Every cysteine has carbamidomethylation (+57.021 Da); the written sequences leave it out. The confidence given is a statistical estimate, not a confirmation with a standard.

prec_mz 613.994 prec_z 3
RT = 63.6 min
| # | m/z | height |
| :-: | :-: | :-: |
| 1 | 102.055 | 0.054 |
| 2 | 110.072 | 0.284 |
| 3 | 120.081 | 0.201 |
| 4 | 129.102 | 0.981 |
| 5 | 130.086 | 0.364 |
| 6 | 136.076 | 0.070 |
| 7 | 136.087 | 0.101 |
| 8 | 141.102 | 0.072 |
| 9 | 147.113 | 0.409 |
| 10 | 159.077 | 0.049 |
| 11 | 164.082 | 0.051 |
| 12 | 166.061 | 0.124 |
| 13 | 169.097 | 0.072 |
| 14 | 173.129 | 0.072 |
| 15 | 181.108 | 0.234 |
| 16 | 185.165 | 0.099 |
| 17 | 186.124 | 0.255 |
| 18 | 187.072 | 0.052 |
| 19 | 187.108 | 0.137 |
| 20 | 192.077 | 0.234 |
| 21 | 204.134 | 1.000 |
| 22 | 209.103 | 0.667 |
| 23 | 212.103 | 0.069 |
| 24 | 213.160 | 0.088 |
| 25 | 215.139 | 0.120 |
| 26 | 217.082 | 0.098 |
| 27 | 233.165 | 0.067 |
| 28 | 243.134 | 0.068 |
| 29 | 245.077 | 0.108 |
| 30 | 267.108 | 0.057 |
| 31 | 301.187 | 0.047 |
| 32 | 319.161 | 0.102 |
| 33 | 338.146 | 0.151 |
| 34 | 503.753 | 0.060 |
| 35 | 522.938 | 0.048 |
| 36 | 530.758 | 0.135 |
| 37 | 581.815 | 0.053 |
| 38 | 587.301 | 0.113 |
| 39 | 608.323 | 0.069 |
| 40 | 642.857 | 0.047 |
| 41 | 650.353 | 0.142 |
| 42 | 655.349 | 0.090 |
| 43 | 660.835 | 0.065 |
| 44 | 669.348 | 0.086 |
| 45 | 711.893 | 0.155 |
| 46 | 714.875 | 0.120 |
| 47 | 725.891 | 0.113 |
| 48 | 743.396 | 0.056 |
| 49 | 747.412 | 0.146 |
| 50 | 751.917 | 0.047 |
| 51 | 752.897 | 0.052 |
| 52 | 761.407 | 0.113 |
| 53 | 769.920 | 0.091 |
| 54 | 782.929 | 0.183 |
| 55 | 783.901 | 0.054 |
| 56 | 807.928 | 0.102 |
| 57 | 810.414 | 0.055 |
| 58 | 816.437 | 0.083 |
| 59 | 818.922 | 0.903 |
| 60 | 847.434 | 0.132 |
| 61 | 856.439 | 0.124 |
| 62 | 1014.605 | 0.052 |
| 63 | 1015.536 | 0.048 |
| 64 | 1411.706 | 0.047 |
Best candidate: AHEGARPMRAIFLADGK
Conf.: 99%
Mods: none | Molecular formula: C80H130N26O22S | Intensity explained: 72% | Protein: Coronin-1B (Coro1b, Q9WUM3) | Position in protein: 217-233 | Observed mass: 1838.960 Da
Ion assignments: 147.113 [y_1], 204.134 [y_2], 319.161 [y_3], 650.353 [y_6], 751.917 [y_14++], 816.437 [y_15++], 209.103 [b_2], 338.146 [b_3], 503.753 [b_9++], 669.348 [b_12++], 725.891 [b_13++], 761.407 [b_14++], 818.922 [b_15++], 847.434 [b_16++], 129.102 [y_1-H2O], 130.086 [y_1-NH3], 186.124 [y_2-H2O], 187.108 [y_2-NH3], 743.396 [y_14-NH3++], 807.928 [y_15-NH3++], 530.758 [b_10-NH3++], 587.301 [b_11-NH3++], 660.835 [b_12-NH3++], 752.897 [b_14-NH3++], 810.414 [b_15-NH3++], 181.108 [a_2], 608.323 [precursor-NH3+++], 159.077 [internal-EG-CO], 187.072 [internal-EG], 267.108 [internal-HE], 102.055 [imm(E)], 110.072 [imm(H)], 120.081 [imm(F)]

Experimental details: Species: Mus musculus. Experimental condition: fraction: SAX fraction pH 11. Protein cleavage by trypsin. Fragmentation: HCD.